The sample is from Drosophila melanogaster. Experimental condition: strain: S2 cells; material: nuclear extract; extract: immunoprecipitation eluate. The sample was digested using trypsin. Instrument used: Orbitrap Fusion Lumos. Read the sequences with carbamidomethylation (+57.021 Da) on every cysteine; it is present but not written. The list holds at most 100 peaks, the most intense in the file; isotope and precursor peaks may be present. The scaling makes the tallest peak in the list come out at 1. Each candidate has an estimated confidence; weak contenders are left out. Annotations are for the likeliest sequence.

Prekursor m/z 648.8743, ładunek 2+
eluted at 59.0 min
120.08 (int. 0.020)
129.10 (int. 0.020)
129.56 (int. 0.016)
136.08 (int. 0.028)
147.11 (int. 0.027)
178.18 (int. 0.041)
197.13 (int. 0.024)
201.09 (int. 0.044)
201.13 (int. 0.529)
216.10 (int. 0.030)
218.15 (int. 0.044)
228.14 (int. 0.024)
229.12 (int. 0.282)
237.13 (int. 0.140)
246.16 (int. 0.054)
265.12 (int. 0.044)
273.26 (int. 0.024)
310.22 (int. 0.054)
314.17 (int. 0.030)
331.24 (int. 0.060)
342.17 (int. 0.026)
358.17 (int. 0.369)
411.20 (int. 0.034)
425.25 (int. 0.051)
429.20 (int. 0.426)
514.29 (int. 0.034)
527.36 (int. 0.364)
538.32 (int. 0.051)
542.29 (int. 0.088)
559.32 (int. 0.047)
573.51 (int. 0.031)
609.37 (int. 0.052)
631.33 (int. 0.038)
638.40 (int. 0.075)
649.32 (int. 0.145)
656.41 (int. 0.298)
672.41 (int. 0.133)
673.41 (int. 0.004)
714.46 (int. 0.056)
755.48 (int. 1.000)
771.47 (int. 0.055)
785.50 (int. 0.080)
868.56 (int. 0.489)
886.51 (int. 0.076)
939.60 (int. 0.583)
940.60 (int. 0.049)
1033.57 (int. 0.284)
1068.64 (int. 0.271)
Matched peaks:
- y7, 755.48
- y9, 939.60
- a2, 201.13
- y8, 868.56
- b4, 429.20
- b3, 358.17
- y5, 527.36
- y6, 656.41
- b2, 229.12
- y10, 1068.64
- b5, 542.29
- y3, 331.24
- PVI internal, 310.22
- VQ[+0.9840]PV internal, 425.25
- y9 isotope, 940.60
- y2, 218.15
- b4-H2O, 411.20
- y1, 147.11
- y1-H2O, 129.10
Potential peptides:
1. DLEAIVQ[+0.9840]PVIAK	0.99
Modifications: deamidation on Q7 | Calculated mass: 1295.7337 Da | Precursor mass error: +0.3 ppm | Intensity explained: 75% | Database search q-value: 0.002 | From protein: Endoplasmic reticulum chaperone BiP (Hsc70-3, P29844) | Protein positions: 622-633 | Organism: Drosophila melanogaster | Observed mass: 1295.734 Da | Order not shown by the fragments: D1-L2, P8-V9